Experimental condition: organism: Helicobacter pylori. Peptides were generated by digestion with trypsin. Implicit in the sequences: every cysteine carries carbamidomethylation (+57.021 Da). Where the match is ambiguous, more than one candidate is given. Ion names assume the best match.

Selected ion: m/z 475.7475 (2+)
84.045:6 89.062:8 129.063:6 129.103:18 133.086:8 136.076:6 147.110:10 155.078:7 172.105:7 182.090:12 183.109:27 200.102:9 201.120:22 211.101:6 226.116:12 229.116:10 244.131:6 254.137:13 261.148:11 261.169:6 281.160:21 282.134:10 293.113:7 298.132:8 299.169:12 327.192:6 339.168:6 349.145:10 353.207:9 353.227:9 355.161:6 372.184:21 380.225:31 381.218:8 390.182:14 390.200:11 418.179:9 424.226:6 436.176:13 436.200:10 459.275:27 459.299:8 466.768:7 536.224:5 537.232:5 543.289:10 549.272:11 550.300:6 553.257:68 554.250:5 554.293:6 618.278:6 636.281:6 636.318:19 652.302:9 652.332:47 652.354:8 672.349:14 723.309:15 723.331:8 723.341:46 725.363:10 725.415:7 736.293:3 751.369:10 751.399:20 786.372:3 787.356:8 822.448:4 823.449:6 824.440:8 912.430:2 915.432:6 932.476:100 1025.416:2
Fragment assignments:
- 390.200: y3 +ENK
- 553.257: y4 +Y
- 652.332: y5 +V
- 751.399: y6 +V
- 822.448: y7 +A
- 200.102: b2 +QA
- 299.169: b3 +V
- 129.103: y1-H2O
- 244.131: y2-NH3
- 372.184: y3-H2O
- 182.090: b2-H2O
- 281.160: b3-H2O
- 380.225: b4-H2O
- 381.218: b4-NH3
- 543.289: b5-H2O
- 786.372: b7-H2O
- 787.356: b7-NH3
- 172.105: a2
- 84.045: imm(E-H2O)
- 136.076: imm(Y)
Ranked matches:
- QAVVYENK (confident, 99%)
Molecular formula: C42H67N11O14; Calculated monoisotopic mass: 949.4869 Da; Precursor error: -6.8 ppm; Share of listed intensity explained: 34%; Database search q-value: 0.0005; Measured neutral mass: 949.480 Da